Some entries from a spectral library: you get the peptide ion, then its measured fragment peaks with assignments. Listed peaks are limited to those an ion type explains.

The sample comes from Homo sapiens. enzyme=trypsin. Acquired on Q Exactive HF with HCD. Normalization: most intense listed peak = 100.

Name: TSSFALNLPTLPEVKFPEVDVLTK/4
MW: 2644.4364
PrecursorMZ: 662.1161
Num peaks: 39
120.081 25 imm F
129.102 49 y1-H2O
147.113 15 y1
161.092 26 a2
171.113 18 PT-CO internal
181.097 53 PT-H2O internal
189.087 21 b2
199.108 51 PT internal
207.113 19 SF-CO internal
227.103 67 PE internal
228.134 24 LN internal
228.170 17 VK internal
235.108 15 SF internal
248.160 39 y2
258.108 15 b3-H2O
294.181 38 LPT-H2O internal
299.171 16 ALN internal
306.145 16 SFA internal
312.192 15 LPT internal
326.171 54 PEV internal
361.246 20 y3
450.756 16 y8²⁺
454.265 22 PEVK internal
460.312 26 y4
476.214 17 b5-H2O
494.222 17 b5
500.948 14 y13³⁺
601.334 28 PEVKF internal
703.342 15 b7-H2O
704.327 24 b7-NH3
721.351 21 b7
750.918 82 y13²⁺
807.460 13 y14²⁺
834.432 20 b8
900.502 100 y8
906.511 46 y16²⁺
1047.572 60 y9
1175.667 30 y10
1500.833 27 y13
Est. probability: 99%

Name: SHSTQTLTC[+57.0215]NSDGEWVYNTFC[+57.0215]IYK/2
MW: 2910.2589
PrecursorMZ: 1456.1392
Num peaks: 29
129.102 10 y1-H2O
147.113 13 y1
159.092 11 imm W
225.098 100 b2
274.122 9 C[+57.0215]I internal
294.120 12 b3-H2O
310.176 37 y2
312.130 32 b3
395.166 20 b4-H2O
423.260 17 y3
523.225 15 b5-H2O
541.236 21 b5
583.291 41 y4
624.273 29 b6-H2O
642.283 22 b6
730.358 26 y5
737.357 25 b7-H2O
755.368 25 b7
831.408 21 y6
838.405 14 b8-H2O
856.416 13 b8
945.448 33 y7
1108.511 48 y8
1207.584 17 y9
1332.550 13 b12
1393.664 15 y10
1518.615 16 b14
1579.723 18 y12
1803.764 14 b16
Est. probability: 99%